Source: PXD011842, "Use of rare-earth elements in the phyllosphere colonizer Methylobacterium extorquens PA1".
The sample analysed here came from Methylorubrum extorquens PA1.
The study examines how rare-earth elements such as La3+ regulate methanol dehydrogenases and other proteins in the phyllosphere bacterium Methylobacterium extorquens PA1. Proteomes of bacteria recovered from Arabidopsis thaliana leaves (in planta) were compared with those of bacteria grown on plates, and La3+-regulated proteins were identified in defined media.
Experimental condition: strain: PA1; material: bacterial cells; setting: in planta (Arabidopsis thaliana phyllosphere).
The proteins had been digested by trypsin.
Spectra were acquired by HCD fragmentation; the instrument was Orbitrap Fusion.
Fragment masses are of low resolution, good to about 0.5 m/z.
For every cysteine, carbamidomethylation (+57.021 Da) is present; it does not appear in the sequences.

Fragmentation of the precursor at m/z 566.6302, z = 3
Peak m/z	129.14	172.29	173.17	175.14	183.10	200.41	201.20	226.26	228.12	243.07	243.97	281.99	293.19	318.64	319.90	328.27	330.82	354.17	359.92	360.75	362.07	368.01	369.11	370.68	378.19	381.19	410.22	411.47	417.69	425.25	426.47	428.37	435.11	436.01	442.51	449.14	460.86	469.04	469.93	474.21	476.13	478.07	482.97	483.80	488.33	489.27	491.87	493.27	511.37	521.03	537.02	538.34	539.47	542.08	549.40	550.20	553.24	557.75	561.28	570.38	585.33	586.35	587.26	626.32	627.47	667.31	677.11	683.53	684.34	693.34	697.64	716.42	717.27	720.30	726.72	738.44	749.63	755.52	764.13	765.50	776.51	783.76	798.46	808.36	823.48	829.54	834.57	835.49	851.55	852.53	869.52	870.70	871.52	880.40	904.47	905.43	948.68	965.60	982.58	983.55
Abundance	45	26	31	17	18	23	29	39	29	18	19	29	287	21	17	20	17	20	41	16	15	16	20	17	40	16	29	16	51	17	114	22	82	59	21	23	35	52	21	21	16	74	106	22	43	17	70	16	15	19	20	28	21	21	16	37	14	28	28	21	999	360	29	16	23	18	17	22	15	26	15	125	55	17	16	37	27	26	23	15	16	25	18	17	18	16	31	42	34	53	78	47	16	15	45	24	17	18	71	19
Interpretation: EAVKQAQNLMPQQGR
Assignment confidence: firm, 99%
Calculated mass: 1696.8679 Da | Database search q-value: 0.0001
Peaks accounted for: [(585.33, "y(5)"), (586.35, "y(5) isotope"), (293.19, "y(5)++"), (716.42, "y(6)"), (426.47, "b(8)-H2O++"), (482.97, "b(9)-H2O++"), (435.11, "b(8)++"), (869.52, "b(8)"), (982.58, "b(9)"), (491.87, "b(9)++"), (717.27, "y(6) isotope"), (870.70, "b(8) isotope"), (488.33, "y(4)"), (173.17, "a(2)"), (201.20, "b(2)"), (538.34, "b(5)-H2O"), (749.63, "y(13)++"), (755.52, "b(7)"), (627.47, "b(6)"), (428.37, "b(4)"), (983.55, "b(9) isotope"), (489.27, "y(4) isotope")]